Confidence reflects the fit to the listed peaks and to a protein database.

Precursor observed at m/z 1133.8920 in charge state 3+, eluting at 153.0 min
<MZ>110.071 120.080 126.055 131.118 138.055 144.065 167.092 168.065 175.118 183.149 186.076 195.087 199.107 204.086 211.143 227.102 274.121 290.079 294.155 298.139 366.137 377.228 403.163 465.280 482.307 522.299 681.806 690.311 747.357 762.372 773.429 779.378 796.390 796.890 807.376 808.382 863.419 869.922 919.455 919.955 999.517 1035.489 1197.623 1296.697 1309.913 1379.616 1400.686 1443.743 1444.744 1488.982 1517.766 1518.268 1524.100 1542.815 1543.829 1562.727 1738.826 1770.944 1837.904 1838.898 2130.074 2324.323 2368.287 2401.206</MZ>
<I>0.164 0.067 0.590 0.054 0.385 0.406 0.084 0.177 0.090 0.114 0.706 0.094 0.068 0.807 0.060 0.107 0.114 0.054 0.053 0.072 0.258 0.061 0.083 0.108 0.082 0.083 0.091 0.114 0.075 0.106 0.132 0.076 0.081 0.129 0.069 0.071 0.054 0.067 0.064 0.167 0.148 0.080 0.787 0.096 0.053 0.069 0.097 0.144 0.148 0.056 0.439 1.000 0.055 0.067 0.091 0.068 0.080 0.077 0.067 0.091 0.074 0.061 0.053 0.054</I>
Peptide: IC(cam)EPIGHVEETNIVFVPTPEAYGPPIR with O-linked sugar of composition HexNAc1Hex1 (+365.132 Da) (unlocalised)
Probability correct: 90%
Precursor neutral mass: 3398.654 Da
Fragment matches:
175.12  y1
482.31  y4
773.43  y7
999.52  y9
1197.62  y11
1296.70  y12
1443.74  y13
1542.82  y14
274.12  b2
403.16  b3
807.38  b7
1035.49  b9
1379.62  b12
690.31  b12(2+)
796.39  b14(2+)
1738.83  b15
869.92  b15(2+)
1837.90  b16
919.46  b16(2+)
465.28  y4-17
522.30  y5-17
681.81  b12-17(2+)
779.38  a7
138.06  oxonium HexNAc fragment
144.07  oxonium HexNAc fragment
168.07  oxonium HexNAc-2H2O
186.08  oxonium HexNAc-H2O
204.09  oxonium HexNAc
366.14  oxonium HexHexNAc
1517.77  Y0(2+)
167.09  GH-28 internal
183.15  PI-28 internal
195.09  GH internal
199.11  PT internal
211.14  PI internal
227.10  EP internal
290.08  C(cam)E internal
294.16  GHV internal
298.14  PEA internal
110.07  imm(H)
120.08  imm(F)
796.89  b14(2+) M+1
808.38  b7 M+1
1444.74  y13 M+1
1518.27  Y0(2+) M+1
1543.83  y14 M+1
1838.90  b16 M+1

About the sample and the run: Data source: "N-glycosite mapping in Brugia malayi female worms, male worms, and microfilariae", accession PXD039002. Species: Brugia malayi. Conditions of this sample: material: whole worms; time: adult male; treatment: PNGase F deglycosylation in 18O water; extract: total tryptic peptides (no enrichment). The enzyme used for digestion was trypsin. Tandem mass spectra were obtained on Q Exactive.